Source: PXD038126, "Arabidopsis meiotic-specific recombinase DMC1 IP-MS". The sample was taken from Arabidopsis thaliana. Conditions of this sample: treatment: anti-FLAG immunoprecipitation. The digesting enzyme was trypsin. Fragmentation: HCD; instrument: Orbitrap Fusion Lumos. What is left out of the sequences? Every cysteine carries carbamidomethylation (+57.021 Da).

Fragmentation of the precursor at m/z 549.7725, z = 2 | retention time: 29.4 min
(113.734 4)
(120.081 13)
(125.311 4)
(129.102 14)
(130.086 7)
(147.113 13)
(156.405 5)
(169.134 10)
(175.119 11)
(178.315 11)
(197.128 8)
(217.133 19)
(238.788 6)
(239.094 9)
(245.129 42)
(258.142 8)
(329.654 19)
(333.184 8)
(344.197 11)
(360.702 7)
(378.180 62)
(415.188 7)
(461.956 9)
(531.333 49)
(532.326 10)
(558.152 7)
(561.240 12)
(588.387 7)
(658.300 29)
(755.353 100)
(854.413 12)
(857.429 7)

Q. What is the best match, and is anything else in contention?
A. FPVPPPECR, firm

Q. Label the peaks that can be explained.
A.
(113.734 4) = ?
(120.081 13) = Imm-F
(125.311 4) = ?
(129.102 14) = ?
(130.086 7) = ?
(147.113 13) = ?
(156.405 5) = ?
(169.134 10) = internal-PV-CO
(175.119 11) = y1+
(178.315 11) = ?
(197.128 8) = internal-PV
(217.133 19) = a2+
(238.788 6) = ?
(239.094 9) = ?
(245.129 42) = b2+
(258.142 8) = ?
(329.654 19) = y5++
(333.184 8) = ?
(344.197 11) = b3+
(360.702 7) = ?
(378.180 62) = y6++
(415.188 7) = ?
(461.956 9) = ?
(531.333 49) = ?
(532.326 10) = ?
(558.152 7) = ?
(561.240 12) = ?
(588.387 7) = ?
(658.300 29) = y5+
(755.353 100) = y6+
(854.413 12) = y7+
(857.429 7) = ?

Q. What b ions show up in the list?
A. b2 and b3.

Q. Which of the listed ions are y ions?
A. y1, y5, y6 and y7.